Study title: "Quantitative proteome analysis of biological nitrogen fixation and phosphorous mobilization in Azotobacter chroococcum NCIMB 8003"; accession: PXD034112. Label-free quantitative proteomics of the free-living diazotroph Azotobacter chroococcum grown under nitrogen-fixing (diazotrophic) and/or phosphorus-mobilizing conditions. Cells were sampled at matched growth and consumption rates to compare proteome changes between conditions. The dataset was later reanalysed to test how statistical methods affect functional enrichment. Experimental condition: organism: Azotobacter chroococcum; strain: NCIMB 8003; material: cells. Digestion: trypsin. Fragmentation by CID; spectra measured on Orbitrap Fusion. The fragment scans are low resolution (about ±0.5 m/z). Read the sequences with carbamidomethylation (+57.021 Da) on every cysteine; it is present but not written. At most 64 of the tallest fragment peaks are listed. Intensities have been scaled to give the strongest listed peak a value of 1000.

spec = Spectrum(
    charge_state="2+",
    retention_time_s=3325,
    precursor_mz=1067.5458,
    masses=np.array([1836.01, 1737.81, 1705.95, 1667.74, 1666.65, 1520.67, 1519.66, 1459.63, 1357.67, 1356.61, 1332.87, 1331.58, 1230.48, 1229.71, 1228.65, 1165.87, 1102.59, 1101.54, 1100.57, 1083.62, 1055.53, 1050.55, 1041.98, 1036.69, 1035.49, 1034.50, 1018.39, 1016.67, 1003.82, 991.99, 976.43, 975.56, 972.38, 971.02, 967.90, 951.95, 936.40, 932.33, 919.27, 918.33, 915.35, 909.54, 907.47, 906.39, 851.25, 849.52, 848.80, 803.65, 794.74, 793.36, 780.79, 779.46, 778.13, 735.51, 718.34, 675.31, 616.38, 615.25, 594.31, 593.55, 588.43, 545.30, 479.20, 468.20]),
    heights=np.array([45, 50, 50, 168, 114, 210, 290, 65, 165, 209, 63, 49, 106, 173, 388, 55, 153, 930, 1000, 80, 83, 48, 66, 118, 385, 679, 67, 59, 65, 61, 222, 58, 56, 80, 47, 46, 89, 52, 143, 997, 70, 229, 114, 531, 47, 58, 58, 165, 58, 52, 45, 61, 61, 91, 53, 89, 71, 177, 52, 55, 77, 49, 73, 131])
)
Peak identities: 468.20 -> b5, 588.43 -> y6, 615.25 -> b6, 616.38 -> b6 isotope, 675.31 -> y7, 906.39 -> b8, 907.47 -> b8 isotope, 915.35 -> y9-NH3, 918.33 -> y17++, 932.33 -> y9, 975.56 -> y18++, 1034.50 -> b9, 1035.49 -> b9 isotope, 1100.57 -> y11, 1228.65 -> y12, 1229.71 -> y12 isotope, 1331.58 -> b12, 1356.61 -> y13, 1357.67 -> y13 isotope, 1459.63 -> b13, 1519.66 -> y14, 1520.67 -> y14 isotope, 1666.65 -> y15, 1737.81 -> y16
Suggested sequence: IADPAFYQQPAEQSSAALAR 99%
PTMs: none; Precursor error: +13.1 ppm; Backbone bonds with an ion: 12 of 19; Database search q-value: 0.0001; Neutral mass: 2133.077 Da